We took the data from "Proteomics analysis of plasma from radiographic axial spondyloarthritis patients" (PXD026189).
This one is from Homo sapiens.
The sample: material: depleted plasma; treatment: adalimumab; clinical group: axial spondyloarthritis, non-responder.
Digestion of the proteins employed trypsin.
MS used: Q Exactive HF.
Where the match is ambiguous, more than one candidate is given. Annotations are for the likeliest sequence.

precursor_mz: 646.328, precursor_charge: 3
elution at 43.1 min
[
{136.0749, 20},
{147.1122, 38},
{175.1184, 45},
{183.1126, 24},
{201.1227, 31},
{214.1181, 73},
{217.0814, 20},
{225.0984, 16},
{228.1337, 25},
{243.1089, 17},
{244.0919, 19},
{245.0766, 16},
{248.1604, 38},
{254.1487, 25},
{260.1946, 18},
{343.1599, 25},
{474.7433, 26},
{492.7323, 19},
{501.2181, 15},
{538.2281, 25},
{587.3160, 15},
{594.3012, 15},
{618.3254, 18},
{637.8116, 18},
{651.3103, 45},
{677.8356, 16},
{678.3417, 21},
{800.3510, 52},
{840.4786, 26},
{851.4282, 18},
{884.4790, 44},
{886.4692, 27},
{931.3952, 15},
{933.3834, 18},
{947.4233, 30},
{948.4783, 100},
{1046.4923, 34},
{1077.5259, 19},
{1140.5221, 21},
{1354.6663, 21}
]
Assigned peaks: 147.1122 y1+ +K, 594.3012 y4+ +YFH, 1140.5221 y9+, 1354.6663 y11+ +TL, 677.8356 y11++, 228.1337 b2+ +IN, 136.0749 immonium Y, 678.3417 y11++ iso1
What it could be: {"INNQLTLDSN[+0.9840]TKYFHK": "low, 40%", "another sequence or form": "low, 60%"}
Measured neutral mass: 1935.962 Da